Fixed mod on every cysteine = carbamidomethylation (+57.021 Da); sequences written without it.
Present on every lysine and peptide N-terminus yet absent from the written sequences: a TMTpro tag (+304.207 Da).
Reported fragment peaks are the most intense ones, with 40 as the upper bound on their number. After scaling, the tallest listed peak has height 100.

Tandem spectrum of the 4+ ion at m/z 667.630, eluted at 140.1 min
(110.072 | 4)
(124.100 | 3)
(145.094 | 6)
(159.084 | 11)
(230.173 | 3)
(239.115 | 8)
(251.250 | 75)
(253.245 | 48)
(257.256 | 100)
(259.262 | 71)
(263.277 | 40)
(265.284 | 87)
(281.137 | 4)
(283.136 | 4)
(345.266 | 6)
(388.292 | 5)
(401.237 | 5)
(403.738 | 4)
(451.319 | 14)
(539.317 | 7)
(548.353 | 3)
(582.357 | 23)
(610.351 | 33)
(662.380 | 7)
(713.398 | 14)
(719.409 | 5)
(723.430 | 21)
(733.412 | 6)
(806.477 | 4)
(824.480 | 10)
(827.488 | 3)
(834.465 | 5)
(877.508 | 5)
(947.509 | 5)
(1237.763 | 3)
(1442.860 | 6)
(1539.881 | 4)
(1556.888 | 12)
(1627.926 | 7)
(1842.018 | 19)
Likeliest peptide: FSALTANKDAVDLMMK [0.99]
Modified residues: only the fixed ones
Calculated mass: 2666.4957 Da
Intensity explained: 26%
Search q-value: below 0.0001
Precursor neutral mass: 2666.491 Da
Stretches of unproven order: F1-S2, A6-D9, V11-D12
Assigned peaks: [(451.32, "y1+ +K"), (582.36, "y2+ +M"), (713.40, "y3+ +M"), (539.32, "b2+ +FS"), (610.35, "b3+ +A"), (723.43, "b4+ +L"), (824.48, "b5+ +T"), (1556.89, "b9+"), (1627.93, "b10+ +A"), (1842.02, "b12+ +VD"), (806.48, "b5-H2O+"), (877.51, "b6-H2O+"), (662.38, "NKD internal"), (733.41, "ANKD internal")]

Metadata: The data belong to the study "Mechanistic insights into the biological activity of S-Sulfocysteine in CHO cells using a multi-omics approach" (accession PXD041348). The material is from Cricetulus griseus. The protease used was trypsin. Instrument: timsTOF Pro.